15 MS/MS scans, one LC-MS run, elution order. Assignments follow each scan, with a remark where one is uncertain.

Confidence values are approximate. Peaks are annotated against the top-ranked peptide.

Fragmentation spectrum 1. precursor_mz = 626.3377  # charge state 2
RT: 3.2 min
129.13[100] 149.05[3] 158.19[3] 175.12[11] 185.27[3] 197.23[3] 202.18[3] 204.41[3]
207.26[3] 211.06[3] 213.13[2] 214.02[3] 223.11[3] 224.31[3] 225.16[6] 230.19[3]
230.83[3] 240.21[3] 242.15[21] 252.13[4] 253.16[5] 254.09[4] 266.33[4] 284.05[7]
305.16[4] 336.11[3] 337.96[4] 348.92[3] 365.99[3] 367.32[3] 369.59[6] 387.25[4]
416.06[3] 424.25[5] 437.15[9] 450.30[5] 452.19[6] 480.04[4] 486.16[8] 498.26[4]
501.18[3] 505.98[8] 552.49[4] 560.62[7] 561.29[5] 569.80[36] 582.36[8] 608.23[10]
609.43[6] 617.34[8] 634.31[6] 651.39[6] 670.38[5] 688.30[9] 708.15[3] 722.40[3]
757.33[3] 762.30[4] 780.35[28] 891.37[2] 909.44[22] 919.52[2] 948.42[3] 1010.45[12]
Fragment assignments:
175.12  y1+ +R
450.30  y3+ +FK
651.39  y5+ +NS
780.35  y6+ +E
909.44  y7+ +E
1010.45  y8+ +T
505.98  y8++
569.80  y9++ +K
242.15  b2+ +LK
634.31  y5-NH3+
762.30  y6-H2O+
891.37  y7-H2O+
225.16  b2-NH3+
617.34  precursor-H2O++
Sequence: LKTEENSFKR
Est. probability: 95%
Elemental formula: C54H90N16O18
Intensity explained: 36%

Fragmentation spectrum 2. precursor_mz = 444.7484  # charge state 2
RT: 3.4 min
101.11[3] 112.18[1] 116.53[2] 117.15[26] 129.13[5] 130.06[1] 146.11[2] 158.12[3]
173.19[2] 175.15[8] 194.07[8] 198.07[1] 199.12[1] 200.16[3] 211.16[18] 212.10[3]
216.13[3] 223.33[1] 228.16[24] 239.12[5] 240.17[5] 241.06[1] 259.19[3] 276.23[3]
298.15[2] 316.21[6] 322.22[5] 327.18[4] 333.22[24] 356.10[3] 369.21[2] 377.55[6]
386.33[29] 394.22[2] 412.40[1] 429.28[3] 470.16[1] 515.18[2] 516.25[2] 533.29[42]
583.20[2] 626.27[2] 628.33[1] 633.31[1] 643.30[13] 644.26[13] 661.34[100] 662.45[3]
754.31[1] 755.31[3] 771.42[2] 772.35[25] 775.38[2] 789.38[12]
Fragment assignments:
175.15  y1+ +R
276.23  y2+ +T
333.22  y3+ +G
533.29  y5+ +SL
661.34  y6+ +Q
789.38  y7+ +Q
228.16  b2+ +VQ
356.10  b3+ +Q
158.12  y1-NH3+
259.19  y2-NH3+
316.21  y3-NH3+
429.28  y4-NH3+
643.30  y6-H2O+
322.22  y6-H2O++
772.35  y7-NH3+
386.33  y7-H2O++
211.16  b2-NH3+
200.16  a2+
662.45  y6+ M+1
Sequence: VQQSLGTR
Est. probability: 99%
Elemental formula: C36H65N13O13
Intensity explained: 73%

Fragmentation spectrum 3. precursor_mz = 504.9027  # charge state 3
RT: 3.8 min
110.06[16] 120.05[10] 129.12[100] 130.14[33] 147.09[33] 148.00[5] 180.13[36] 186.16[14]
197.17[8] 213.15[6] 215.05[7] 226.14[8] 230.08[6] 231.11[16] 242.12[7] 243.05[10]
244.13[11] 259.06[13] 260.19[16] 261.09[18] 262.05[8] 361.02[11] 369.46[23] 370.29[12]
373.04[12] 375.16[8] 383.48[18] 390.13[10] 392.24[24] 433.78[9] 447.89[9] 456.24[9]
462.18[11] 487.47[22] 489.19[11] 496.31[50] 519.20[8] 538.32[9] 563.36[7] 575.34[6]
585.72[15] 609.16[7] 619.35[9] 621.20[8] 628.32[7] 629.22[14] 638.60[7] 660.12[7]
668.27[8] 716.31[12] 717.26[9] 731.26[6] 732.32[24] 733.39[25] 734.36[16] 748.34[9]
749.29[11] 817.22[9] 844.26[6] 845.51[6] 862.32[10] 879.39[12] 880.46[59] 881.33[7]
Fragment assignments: no ion series assigned
Sequence: unidentified

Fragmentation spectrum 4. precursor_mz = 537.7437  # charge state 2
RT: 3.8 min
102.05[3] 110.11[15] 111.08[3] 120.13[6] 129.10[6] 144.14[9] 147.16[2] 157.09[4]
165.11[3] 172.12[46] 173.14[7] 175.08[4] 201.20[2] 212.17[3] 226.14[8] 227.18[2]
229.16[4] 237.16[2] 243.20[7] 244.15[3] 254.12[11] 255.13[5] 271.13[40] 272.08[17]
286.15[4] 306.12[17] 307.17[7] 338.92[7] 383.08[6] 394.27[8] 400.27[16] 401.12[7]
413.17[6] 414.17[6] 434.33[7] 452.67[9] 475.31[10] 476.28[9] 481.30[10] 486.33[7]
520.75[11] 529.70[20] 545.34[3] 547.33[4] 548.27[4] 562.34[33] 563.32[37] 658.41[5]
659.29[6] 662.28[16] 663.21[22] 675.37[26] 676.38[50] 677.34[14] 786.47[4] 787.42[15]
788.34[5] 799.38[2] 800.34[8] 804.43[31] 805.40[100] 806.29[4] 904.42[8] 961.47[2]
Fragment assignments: no ion series assigned
Sequence: no peptide assigned

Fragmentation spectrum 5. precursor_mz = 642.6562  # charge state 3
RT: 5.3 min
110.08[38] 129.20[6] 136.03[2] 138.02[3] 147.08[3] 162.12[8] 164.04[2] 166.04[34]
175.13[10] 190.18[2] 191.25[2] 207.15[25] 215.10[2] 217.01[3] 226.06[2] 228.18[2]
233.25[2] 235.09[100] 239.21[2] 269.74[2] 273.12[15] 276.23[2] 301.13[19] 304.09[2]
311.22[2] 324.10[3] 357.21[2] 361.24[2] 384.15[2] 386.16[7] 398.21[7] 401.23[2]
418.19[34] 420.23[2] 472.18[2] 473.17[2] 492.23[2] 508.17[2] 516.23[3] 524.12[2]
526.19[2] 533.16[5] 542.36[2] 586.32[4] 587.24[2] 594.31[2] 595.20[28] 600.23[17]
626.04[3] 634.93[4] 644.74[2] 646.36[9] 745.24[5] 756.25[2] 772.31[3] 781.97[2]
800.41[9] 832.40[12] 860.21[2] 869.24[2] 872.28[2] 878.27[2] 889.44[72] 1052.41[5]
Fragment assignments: no ion series assigned
Sequence: unassigned

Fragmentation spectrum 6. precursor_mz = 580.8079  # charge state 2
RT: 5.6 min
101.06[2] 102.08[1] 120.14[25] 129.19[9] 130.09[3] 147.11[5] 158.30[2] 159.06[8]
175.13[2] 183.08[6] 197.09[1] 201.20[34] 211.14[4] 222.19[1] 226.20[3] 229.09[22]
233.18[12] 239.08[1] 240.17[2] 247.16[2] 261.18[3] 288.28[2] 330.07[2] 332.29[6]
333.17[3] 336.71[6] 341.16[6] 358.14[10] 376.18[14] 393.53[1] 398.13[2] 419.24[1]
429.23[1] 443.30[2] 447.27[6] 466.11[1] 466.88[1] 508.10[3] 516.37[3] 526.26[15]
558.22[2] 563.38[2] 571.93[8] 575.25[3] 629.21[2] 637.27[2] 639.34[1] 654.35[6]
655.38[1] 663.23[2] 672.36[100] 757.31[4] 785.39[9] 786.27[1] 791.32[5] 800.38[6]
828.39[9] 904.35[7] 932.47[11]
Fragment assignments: no ion series assigned
Sequence: none found

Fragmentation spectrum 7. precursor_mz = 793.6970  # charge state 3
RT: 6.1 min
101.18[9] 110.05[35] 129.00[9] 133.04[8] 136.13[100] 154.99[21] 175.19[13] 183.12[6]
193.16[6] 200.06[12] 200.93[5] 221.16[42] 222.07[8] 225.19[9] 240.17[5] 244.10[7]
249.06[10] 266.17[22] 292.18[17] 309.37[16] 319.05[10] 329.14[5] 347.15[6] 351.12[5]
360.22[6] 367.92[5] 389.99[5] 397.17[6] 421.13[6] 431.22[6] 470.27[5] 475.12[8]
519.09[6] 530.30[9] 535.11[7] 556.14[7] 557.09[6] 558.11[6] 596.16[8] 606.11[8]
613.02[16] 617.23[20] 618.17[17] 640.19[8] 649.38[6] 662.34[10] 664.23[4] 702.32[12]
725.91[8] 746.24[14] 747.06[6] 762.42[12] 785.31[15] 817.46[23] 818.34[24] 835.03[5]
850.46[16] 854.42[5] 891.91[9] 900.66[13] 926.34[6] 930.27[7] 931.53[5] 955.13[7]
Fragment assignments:
175.19  y1+ +R
431.22  y3+ +QK
309.37  y4++ +W
817.46  y6+ +AE
530.30  y8++ +EL
702.32  y11++ +SQE
900.66  y15++
221.16  b2+ +YG
292.18  b3+ +A
664.23  b6-NH3+
193.16  a2+
110.05  imm(H)
136.13  imm(Y)
Sequence: YGAQC[Carbamidomethyl]TSAHSQEELAEWQKR
Est. probability: 99%
Elemental formula: C100H151N31O35S
Intensity explained: 39%

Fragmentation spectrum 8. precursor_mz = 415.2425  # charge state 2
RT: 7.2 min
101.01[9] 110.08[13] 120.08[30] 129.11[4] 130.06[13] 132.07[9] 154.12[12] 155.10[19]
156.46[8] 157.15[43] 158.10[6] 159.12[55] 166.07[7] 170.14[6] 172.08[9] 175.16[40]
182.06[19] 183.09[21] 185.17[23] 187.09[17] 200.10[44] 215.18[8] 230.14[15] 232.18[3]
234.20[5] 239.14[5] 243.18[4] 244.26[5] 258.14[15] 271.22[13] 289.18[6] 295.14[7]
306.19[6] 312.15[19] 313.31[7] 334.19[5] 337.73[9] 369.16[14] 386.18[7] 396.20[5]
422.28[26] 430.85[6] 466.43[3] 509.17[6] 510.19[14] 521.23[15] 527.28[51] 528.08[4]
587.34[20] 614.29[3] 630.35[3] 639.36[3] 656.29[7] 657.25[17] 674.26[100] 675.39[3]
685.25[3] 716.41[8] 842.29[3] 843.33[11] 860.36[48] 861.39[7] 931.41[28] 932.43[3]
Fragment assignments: no ion series assigned
Sequence: no reliable match

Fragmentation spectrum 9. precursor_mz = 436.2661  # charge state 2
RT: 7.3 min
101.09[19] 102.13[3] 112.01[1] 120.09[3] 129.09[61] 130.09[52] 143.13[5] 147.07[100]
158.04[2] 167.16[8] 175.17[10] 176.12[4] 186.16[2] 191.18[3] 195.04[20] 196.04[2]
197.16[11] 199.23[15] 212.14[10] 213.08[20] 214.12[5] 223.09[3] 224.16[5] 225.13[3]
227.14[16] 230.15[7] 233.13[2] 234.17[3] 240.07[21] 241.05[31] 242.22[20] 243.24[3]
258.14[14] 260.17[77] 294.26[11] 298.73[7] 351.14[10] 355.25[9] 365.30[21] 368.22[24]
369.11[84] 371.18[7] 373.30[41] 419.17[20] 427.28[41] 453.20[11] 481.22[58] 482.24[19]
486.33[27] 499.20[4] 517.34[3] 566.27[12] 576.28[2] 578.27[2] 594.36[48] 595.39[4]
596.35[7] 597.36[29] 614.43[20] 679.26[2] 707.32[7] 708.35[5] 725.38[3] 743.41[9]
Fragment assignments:
147.07  y1+ +K
260.17  y2+ +L
373.30  y3+ +L
486.33  y4+ +L
614.43  y5+ +Q
743.41  y6+ +E
258.14  b2+ +QE
499.20  b4+ +QL
725.38  b6+ +LL
129.09  y1-H2O+
355.25  y3-H2O+
597.36  y5-NH3+
240.07  b2-H2O+
241.05  b2-NH3+
368.22  b3-H2O+
369.11  b3-NH3+
481.22  b4-H2O+
594.36  b5-H2O+
707.32  b6-H2O+
101.09  a1+
230.15  a2+
427.28  precursor-H2O++
Sequence: QEQLLLK
Est. probability: 95%
Elemental formula: C39H70N10O12
Intensity explained: 66%

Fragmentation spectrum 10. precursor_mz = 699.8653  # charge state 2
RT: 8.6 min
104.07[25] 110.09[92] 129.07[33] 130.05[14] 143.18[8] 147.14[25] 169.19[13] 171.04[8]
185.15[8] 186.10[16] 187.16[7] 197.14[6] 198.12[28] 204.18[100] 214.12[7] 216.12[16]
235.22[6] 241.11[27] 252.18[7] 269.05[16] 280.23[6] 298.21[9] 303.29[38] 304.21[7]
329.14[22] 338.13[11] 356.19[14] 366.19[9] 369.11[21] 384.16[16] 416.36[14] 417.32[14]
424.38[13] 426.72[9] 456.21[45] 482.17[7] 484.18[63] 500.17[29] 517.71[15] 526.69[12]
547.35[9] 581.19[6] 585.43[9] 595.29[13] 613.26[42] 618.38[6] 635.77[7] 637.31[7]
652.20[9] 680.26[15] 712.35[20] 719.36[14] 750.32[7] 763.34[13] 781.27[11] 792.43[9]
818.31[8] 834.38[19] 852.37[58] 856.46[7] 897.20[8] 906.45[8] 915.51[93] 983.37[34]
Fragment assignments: no ion series assigned
Sequence: unknown

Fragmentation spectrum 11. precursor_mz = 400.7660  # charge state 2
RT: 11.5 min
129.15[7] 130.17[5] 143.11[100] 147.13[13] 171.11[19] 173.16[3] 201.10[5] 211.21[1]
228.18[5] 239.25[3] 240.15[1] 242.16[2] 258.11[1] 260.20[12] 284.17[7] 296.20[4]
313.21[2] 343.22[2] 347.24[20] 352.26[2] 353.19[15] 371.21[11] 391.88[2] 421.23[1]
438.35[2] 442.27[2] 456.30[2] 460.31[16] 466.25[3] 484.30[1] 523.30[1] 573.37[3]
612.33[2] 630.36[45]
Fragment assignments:
147.13  y1+ +K
260.20  y2+ +L
347.24  y3+ +S
460.31  y4+ +L
573.37  y5+ +I
630.36  y6+ +G
171.11  b2+ +GL
228.18  b3+ +G
129.15  y1-H2O+
442.27  y4-H2O+
523.30  b6-H2O+
143.11  a2+
391.88  precursor-H2O++
Sequence: GLGILSLK
Est. probability: 95%
Elemental formula: C37H69N9O10
Intensity explained: 77%

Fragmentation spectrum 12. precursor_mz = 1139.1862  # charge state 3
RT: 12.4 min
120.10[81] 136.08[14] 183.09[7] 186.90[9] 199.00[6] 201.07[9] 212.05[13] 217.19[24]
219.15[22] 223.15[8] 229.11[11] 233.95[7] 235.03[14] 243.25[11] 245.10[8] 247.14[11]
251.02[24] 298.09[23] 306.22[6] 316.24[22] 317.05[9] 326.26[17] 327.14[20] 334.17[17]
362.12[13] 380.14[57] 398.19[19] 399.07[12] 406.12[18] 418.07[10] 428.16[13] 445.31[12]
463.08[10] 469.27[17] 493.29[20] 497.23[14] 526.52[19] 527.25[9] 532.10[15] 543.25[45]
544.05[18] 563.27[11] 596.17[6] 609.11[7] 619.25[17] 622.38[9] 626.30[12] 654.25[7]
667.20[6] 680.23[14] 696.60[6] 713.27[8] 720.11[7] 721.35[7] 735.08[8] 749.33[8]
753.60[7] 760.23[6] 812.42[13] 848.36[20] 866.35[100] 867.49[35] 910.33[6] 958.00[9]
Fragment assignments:
406.12  y4+
493.29  y5+ +S
247.14  y5++
622.38  y6+ +E
866.35  y8+ +PF
654.25  y12++
251.02  b2+ +YS
398.19  b3+ +F
497.23  b4+ +V
713.27  b6+ +SE
812.42  b7+ +V
245.10  y2-NH3+
848.36  y8-H2O+
380.14  b3-H2O+
223.15  a2+
469.27  a4+
120.10  imm(F)
136.08  imm(Y)
867.49  y8+ M+1
Sequence: YSFVSEVEPNDTDPLDSNVANQKPFESGSDK
Est. probability: 90%
Elemental formula: C147H219N37O57
Intensity explained: 46%

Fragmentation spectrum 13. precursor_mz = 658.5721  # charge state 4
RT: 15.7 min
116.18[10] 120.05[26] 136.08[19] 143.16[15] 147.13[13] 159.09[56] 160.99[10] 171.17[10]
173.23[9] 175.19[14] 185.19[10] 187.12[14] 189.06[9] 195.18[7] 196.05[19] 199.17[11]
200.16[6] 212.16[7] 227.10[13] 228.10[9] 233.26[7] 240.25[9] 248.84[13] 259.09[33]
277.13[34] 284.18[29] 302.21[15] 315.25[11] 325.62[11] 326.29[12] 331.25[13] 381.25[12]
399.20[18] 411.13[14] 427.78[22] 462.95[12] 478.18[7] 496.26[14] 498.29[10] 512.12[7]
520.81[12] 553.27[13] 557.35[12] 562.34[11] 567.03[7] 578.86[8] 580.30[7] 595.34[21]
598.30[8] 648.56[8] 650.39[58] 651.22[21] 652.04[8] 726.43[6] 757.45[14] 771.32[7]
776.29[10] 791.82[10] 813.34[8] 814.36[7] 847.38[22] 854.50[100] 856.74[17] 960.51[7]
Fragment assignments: no ion series assigned
Sequence: no reliable match

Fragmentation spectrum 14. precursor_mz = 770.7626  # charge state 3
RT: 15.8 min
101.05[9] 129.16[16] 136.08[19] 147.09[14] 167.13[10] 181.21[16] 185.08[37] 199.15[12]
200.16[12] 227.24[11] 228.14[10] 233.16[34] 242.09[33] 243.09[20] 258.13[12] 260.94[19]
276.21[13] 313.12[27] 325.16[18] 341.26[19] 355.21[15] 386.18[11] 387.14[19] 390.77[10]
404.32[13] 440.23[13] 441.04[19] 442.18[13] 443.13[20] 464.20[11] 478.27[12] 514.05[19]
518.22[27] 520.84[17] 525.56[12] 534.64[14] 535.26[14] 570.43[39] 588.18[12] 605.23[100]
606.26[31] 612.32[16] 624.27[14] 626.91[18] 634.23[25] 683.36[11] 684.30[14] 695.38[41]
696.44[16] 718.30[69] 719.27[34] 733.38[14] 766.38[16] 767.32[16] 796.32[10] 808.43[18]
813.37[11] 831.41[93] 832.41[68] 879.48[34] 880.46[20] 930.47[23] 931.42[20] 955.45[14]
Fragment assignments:
147.09  y1+ +K
276.21  y2+ +E
518.22  y4+ +NQ
605.23  y5+ +S
718.30  y6+ +I
831.41  y7+ +L
930.47  y8+ +V
684.30  b6+
813.37  b7+ +E
955.45  b9+ +AA
478.27  b9++
535.26  b10++ +I
570.43  b11++ +A
626.91  b12++ +L
258.13  y2-H2O+
386.18  y3-H2O+
387.14  y3-NH3+
588.18  y5-NH3+
796.32  b7-NH3+
233.16  a2+
606.26  y5+ M+1
719.27  y6+ M+1
Sequence: EMPVKVEAAIALQVLISNQEK
Est. probability: 99%
Elemental formula: C102H176N26O32S
Intensity explained: 44%

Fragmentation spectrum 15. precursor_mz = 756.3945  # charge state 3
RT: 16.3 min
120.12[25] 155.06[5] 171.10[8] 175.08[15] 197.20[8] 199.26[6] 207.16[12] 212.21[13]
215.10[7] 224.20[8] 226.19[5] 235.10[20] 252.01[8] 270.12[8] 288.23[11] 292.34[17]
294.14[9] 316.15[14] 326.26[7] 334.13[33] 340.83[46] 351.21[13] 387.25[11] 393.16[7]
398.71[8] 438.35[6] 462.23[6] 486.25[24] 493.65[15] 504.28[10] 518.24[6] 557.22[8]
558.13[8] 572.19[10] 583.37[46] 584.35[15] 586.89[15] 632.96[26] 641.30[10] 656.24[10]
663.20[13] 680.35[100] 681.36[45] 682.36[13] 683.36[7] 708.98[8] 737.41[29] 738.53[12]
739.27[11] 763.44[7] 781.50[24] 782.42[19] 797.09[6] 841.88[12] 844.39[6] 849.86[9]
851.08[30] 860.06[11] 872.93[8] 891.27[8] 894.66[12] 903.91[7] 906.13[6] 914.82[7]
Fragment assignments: no ion series assigned
Sequence: unidentified

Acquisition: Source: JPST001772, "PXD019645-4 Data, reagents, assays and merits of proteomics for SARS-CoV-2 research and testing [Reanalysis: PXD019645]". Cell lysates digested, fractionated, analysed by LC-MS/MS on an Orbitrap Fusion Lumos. Proteins were proteolysed with trypsin. Spectra from Orbitrap Fusion Lumos. Fragment masses are of low resolution, good to about 0.5 m/z.